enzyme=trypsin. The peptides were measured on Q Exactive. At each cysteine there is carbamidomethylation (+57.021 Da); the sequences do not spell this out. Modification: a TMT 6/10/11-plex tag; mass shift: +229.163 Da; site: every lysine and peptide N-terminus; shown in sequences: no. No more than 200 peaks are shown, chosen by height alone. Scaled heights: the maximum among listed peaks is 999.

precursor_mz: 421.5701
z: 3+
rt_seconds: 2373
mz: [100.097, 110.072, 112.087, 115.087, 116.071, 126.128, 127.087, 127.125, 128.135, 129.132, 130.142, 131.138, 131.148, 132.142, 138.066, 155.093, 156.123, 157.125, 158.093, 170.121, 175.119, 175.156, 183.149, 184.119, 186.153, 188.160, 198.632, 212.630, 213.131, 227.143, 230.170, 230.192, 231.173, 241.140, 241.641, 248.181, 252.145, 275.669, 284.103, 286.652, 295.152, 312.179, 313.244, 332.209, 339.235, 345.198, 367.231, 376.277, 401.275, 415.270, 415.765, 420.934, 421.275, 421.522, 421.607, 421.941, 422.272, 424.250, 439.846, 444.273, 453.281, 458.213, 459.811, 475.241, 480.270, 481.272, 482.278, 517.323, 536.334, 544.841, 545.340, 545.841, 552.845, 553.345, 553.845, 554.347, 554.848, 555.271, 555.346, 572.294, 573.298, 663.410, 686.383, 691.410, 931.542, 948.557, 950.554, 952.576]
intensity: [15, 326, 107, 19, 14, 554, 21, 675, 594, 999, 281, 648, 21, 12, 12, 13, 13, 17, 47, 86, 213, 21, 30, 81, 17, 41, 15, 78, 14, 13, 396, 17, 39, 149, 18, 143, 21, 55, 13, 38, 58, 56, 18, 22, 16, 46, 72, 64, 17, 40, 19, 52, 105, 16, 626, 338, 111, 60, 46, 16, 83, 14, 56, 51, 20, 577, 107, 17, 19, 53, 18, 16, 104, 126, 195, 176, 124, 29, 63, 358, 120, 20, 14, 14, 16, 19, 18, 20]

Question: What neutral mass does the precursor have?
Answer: Computed: 1261.688 Da. Method: (m/z − 1.00728) × 3.

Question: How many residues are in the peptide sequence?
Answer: 9 amino acid residues.

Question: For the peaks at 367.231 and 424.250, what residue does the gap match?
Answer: The difference is 57.019, which corresponds to glycine (G), residue mass 57.021.

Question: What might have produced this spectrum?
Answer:
- HGGPLPYHR | 99%

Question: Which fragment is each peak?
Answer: 175.119 y1 +R, 312.179 y2 +H, 475.241 y3 +Y, 572.294 y4 +P, 286.652 y4 2+, 367.231 b1 +H, 184.119 b1 2+, 424.250 b2 +G, 212.630 b2 2+, 481.272 b3 +G, 241.140 b3 2+, 691.410 b5 +PL, 158.093 y1-NH3, 295.152 y2-NH3, 458.213 y3-NH3, 555.271 y4-NH3, 339.235 a1, 453.281 a3, 110.072 immonium H, 112.087 immonium R-NH3, 230.170 intact tag, 126.128 reporter, 127.125 reporter, 128.135 reporter, 129.132 reporter, 130.142 reporter, 131.138 reporter, 131.148 reporter, 132.142 reporter iso1, 213.131 b2 2+ iso1, 231.173 intact tag iso1, 241.641 b3 2+ iso1, 482.278 b3 iso1, 573.298 y4 iso1

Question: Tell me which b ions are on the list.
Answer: b1, b2, b3 and b5.

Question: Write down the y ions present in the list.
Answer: y1, y2, y3 and y4.